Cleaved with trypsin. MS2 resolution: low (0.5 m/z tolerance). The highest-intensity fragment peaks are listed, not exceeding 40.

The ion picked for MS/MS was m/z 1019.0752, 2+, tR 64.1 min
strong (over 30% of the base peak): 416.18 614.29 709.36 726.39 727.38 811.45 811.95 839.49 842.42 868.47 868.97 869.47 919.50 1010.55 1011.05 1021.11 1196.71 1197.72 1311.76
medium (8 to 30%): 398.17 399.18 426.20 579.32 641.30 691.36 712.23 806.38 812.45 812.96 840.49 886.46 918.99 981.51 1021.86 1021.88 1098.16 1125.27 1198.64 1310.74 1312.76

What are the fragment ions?
y5 579.32, y6 +F 726.39, y7 +I 839.49, y10 +PFI 1196.71, y11 +N 1310.74, y14^2 +PTL 811.95, y15^2 +N 868.47, y16^2 +T 919.50, b4 416.18, b6 +PT 614.29, b7 +L 727.38, b11 1198.64, b12 +I 1311.76, b4-H2O 398.17, b7-H2O 709.36, precursor-NH3^2 1011.05, y7 isotope 840.49, y10 isotope 1197.72, b12 isotope 1312.76

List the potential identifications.
SITNPTLNPFIIFGYLVK
Match probability: 0.99
Next best: none

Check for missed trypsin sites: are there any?
Missed sites: 0.

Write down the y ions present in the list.
y5, y6, y7, y10, y11, y14, y15 and y16.

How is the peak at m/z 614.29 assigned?
The m/z 614.29 peak is b6, meaning the first 6 residues (SITNPT), charge 1+.